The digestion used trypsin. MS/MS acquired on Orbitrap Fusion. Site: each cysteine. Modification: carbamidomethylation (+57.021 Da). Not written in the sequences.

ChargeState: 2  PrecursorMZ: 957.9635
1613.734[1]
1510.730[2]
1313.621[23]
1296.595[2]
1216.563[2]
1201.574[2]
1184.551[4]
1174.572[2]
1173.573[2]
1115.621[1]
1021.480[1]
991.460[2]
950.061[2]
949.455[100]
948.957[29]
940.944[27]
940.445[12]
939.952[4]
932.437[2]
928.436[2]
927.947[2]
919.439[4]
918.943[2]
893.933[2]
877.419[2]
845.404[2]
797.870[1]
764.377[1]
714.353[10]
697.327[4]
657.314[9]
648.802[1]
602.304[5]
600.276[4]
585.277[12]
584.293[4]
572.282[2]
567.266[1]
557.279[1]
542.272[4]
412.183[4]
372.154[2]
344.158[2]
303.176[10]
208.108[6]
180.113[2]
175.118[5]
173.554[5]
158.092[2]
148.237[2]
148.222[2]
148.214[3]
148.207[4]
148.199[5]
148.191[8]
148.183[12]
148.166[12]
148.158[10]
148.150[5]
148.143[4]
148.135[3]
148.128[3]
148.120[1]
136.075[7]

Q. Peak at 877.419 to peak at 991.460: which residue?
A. Here the gap is 114.041, a match for asparagine (N) with its residue mass of 114.043.

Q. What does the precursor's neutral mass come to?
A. (m/z − 1.00728) × 2 = 1913.912 Da.

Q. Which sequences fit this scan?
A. QPYGRPPQNYPGAGEAGR
Posterior probability: 0.99

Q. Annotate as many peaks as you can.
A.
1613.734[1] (none)
1510.730[2] (none)
1313.621[23] (y13)
1296.595[2] (y13-NH3)
1216.563[2] (y12)
1201.574[2] (b10)
1184.551[4] (b10-NH3)
1174.572[2] (a10 isotope)
1173.573[2] (a10)
1115.621[1] (none)
1021.480[1] (b9-NH3)
991.460[2] (y10)
950.061[2] (none)
949.455[100] (p-NH3(2+))
948.957[29] (p-H2O(2+))
940.944[27] (none)
940.445[12] (none)
939.952[4] (none)
932.437[2] (none)
928.436[2] (none)
927.947[2] (none)
919.439[4] (none)
918.943[2] (none)
893.933[2] (y17(2+))
877.419[2] (y9)
845.404[2] (y16(2+))
797.870[1] (b15-H2O(2+))
764.377[1] (none)
714.353[10] (y8)
697.327[4] (y8-NH3)
657.314[9] (y13(2+))
648.802[1] (y13-NH3(2+))
602.304[5] (b5)
600.276[4] (y7-NH3)
585.277[12] (b5-NH3)
584.293[4] (b5-H2O)
572.282[2] (none)
567.266[1] (none)
557.279[1] (none)
542.272[4] (y6-H2O)
412.183[4] (PGAGE internal)
372.154[2] (b3-NH3)
344.158[2] (none)
303.176[10] (y3)
208.108[6] (b2-H2O)
180.113[2] (none)
175.118[5] (y1)
173.554[5] (none)
158.092[2] (y1-NH3)
148.237[2] (none)
148.222[2] (none)
148.214[3] (none)
148.207[4] (none)
148.199[5] (none)
148.191[8] (none)
148.183[12] (none)
148.166[12] (none)
148.158[10] (none)
148.150[5] (none)
148.143[4] (none)
148.135[3] (none)
148.128[3] (none)
148.120[1] (none)
136.075[7] (Y immonium)

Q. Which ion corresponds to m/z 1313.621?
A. Identity of m/z 1313.621: y13 - the last 13 residues (PPQNYPGAGEAGR), charge 1+.

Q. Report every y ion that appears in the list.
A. y1, y3, y8, y9, y10, y12, y13, y16 and y17.

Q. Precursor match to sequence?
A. We calculate m/z 957.9639, so the error is -0.4 ppm.